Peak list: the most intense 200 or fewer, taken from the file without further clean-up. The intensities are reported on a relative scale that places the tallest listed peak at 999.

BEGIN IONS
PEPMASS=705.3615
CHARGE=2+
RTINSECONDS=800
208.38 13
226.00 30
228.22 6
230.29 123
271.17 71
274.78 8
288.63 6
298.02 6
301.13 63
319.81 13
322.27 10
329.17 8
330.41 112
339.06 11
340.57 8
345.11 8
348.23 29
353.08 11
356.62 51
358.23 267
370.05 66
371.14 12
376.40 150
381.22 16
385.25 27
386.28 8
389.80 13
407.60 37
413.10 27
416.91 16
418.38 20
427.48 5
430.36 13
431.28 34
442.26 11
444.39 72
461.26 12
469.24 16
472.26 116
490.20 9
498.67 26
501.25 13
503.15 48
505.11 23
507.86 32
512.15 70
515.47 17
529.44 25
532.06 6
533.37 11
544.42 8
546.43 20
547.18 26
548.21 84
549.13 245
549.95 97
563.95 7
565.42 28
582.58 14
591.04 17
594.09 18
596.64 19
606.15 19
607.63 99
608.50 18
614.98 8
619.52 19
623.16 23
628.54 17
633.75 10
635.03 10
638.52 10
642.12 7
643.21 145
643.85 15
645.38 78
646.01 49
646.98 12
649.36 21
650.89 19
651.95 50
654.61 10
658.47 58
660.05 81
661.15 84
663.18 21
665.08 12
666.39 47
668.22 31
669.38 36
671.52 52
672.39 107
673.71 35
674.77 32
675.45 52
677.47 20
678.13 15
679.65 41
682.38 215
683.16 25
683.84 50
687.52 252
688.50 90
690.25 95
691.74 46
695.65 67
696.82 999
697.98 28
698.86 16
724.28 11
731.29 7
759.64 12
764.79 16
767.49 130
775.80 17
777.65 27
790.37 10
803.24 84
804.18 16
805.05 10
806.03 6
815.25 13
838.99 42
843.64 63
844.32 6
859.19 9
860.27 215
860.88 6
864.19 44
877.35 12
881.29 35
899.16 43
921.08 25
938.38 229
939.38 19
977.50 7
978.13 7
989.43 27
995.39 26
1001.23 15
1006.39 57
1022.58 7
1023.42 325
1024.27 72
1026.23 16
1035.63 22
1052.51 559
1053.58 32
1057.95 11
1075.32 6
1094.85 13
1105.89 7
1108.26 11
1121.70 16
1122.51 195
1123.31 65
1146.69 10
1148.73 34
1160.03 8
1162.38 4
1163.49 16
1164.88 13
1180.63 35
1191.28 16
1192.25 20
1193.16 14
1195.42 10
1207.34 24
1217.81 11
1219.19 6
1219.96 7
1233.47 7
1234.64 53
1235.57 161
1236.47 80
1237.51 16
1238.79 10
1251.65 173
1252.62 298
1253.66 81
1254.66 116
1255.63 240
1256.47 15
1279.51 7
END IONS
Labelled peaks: 767.49 [y6], 938.38 [y8], 1052.51 [y9], 358.23 [b1], 472.26 [b2], 643.21 [b4], 803.24 [b5], 860.27 [b6], 1023.42 [b7], 1122.51 [b8], 1235.57 [b9], 271.17 [y2-NH3], 512.15 [b3-NH3], 1006.39 [b7-NH3], 995.39 [a7], 696.82 [precursor-H2O 2+], 804.18 [b5 isotope], 939.38 [y8 isotope], 1024.27 [b7 isotope], 1053.58 [y9 isotope], 1123.31 [b8 isotope], 1236.47 [b9 isotope]
Candidates, best first:
  (+229.16)-QNGNC(+57.02)GYVLR (prob. 0.99)
Modified residues: a TMT 6/10/11-plex tag on the N-terminus and carbamidomethylation on C5
Elemental formula: C56[13C]4H97N18[15N]O18S
Precursor mass error: +0.0 ppm
Cleavages seen: 8 of 9
Observed mass: 1408.708 Da

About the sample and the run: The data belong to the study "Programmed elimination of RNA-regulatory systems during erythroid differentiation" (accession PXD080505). Species in the dataset: Homo sapiens and Mus musculus. Recorded for this sample: material: sorted blood reticulocytes; method: TMT multiplexed, SPS-MS3 with FAIMS; fraction: BPRP fraction 11. The protease used was trypsin. Fragmentation method: CID. Expect fragment mass errors of up to 0.5 m/z.